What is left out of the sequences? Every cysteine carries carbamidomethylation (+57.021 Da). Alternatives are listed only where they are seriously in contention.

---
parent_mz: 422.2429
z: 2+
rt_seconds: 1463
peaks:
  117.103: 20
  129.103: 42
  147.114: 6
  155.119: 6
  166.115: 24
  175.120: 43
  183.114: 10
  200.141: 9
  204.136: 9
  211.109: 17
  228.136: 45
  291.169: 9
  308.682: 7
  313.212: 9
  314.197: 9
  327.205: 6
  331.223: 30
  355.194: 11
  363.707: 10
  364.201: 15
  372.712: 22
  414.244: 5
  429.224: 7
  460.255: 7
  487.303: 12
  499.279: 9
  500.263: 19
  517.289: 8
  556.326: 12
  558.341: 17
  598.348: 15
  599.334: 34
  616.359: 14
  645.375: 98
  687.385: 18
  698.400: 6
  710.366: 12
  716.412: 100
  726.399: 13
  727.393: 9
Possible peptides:
  VQVADRR (0.99)
PTMs: none
Elemental formula: C34H62N14O11
Error: -1.2 ppm
Share of listed intensity explained: 45%
Bonds covered: 5 of 6
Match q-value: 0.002
Measured neutral mass: 842.471 Da
Residues the ladder does not order: A4-D5
Assigned peaks:
y1	175.120
a2	200.141
b2-NH3	211.109
b2	228.136
y5^2	308.682
y2-H2O	313.212
y2-NH3	314.197
b3	327.205
y2	331.223
y6-H2O^2	363.707
y6-NH3^2	364.201
y6^2	372.712
y3-NH3	429.224
y4-H2O	499.279
y4-NH3	500.263
y4	517.289
y5-H2O	598.348
y5-NH3	599.334
y5	616.359
y6-H2O	726.399
y6-NH3	727.393

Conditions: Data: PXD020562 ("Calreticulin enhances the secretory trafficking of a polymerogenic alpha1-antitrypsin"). Material from Homo sapiens was analysed. Experimental condition: strain: Huh7.5; material: hepatoma cells; treatment: transfected with eYFP-ATZ; extract: GFP-Trap pull-down of eYFP-ATZ. Protein cleavage by trypsin. MS/MS fragmentation: HCD.